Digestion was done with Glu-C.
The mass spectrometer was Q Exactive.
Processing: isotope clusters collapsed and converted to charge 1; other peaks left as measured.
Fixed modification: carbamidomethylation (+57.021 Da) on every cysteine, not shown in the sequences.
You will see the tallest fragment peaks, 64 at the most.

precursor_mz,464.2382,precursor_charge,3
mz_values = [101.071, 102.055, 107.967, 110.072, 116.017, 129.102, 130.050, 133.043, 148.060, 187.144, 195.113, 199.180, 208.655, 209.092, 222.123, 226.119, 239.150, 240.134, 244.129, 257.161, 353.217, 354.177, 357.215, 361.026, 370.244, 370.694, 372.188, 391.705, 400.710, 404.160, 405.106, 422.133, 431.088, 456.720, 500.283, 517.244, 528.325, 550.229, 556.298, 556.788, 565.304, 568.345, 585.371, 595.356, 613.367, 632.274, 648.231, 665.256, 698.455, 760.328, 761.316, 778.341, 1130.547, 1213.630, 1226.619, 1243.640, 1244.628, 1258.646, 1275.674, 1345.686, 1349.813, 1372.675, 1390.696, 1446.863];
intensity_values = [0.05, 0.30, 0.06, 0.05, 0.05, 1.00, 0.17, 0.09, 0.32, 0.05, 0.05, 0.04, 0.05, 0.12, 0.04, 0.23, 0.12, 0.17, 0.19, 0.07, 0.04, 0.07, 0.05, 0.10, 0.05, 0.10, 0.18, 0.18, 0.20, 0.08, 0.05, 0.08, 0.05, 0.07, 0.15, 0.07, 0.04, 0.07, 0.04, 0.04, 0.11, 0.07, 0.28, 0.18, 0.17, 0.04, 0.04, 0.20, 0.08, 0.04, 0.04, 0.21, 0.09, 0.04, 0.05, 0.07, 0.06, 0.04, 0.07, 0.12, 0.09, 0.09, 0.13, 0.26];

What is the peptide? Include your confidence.
  DKQKILDKCNE: near certain, 99%

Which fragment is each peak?
Imm-Q 101.071 | Imm-E 102.055 | y1-H2O 130.050 | Imm-C(cam) 133.043 | y1 148.060 | b2-H2O 226.119 | b2 244.129 | b3-H2O 354.177 | LDK internal 357.215 | QKI internal 370.244 | b3 372.188 | DKC internal 404.160 | y3-NH3 405.106 | y3 422.133 | b4 500.283 | LDKC internal 517.244 | y4 550.229 | b9-H2O²⁺ 556.298 | b9-NH3²⁺ 556.788 | b9²⁺ 565.304 | a5 585.371 | b5-H2O 595.356 | b5 613.367 | y5-NH3 648.231 | y5 665.256 | y6-H2O 760.328 | y6-NH3 761.316 | y6 778.341 | y9-NH3 1130.547 | b10-NH3 1226.619 | b10 1243.640 | y10-NH3 1258.646 | y10 1275.674 | precursor 1390.696

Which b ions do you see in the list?
b2, b3, b4, b5, b9 and b10.